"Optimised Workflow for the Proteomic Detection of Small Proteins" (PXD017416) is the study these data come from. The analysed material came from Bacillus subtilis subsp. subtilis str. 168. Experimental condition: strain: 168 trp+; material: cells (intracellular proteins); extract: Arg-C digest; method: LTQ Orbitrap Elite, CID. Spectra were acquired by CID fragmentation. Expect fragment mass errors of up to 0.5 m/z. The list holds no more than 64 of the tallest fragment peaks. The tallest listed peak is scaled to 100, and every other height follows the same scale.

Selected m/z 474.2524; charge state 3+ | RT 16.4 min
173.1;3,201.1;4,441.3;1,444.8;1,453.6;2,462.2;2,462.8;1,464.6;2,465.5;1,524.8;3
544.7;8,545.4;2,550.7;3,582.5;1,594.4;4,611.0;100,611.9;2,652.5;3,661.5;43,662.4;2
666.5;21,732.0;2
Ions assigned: 173.1 [a(2)] | 524.8 [y(10)++] | 611.0 [y(12)++] | 652.5 [y(13)-H2O++] | 661.5 [y(13)++]
Ranking:
1. VTGDVSSPKGFQAK - 99%
Chemical formula: C62H101N17O21
Intensity explained: 72%
Backbone bonds with an ion: 3 of 13
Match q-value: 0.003
Protein: Arginine biosynthesis bifunctional protein ArgJ (argJ, P36843)
Protein positions: 12-25
Order taken from the database: G3-D4, V5-K14